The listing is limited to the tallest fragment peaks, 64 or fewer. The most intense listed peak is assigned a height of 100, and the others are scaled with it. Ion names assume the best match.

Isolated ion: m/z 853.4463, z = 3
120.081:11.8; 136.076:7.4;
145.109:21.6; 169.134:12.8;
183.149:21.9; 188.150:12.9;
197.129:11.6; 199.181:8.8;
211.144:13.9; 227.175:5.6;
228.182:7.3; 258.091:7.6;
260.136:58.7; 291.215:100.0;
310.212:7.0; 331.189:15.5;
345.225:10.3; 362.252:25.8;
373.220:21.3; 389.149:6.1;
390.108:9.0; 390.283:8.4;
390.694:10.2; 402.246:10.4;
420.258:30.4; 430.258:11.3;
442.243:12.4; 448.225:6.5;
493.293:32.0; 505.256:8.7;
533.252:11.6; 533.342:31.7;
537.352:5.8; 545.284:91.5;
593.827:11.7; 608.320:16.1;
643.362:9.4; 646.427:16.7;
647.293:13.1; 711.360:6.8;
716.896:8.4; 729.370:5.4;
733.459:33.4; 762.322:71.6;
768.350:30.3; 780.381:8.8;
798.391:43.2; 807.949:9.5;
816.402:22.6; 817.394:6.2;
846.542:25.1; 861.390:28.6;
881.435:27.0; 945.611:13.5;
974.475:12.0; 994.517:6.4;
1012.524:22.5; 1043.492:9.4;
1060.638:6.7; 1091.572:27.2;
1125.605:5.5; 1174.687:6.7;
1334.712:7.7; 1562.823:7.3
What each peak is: y1+ +K(itraq4) at 291.215; y2+ +A at 362.252; y3+ +M at 493.293; y4+ +D at 608.320; y5+ +C(cam) at 768.350; y6+ +L at 881.435; y7+ +I at 994.517; y8+ +P at 1091.572; b1+ +(itraq4)-W at 331.189; b2+ +V at 430.258; b3+ +D at 545.284; b5+ +PS at 729.370; b6+ +S at 816.402; b8+ +PV at 1012.524; b9+ +L at 1125.605; y2-NH3+ at 345.225; b5-H2O+ at 711.360; b6-H2O+ at 798.391; b11-H2O+ at 1334.712; internal PV-CO at 169.134; internal PI-CO at 183.149; internal PV at 197.129; internal LL-CO at 199.181; internal PI at 211.144; internal LL at 227.175; internal PVL at 310.212; internal LC(cam)D at 389.149; whole tag at 145.109
Sequence: (itraq4)-WVDPSSPVLLNDPILC(cam)DMAK(itraq4) (near certain)
Modifications: an iTRAQ 4-plex tag on the N-terminus, carbamidomethylation on C16 and an iTRAQ 4-plex tag on K20
Mass error: +0.3 ppm
Matched intensity: 52%
Species: Mus musculus
Observed mass: 2557.317 Da
Order not fixed by the main ion series: P4-S5, P7-V8, L10-D12

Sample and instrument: This one is from Mus musculus. The sample: material: sperm; itraq mix: Cmtm4 knockout and wild type. The digest was prepared with trypsin. The instrument used was Q Exactive.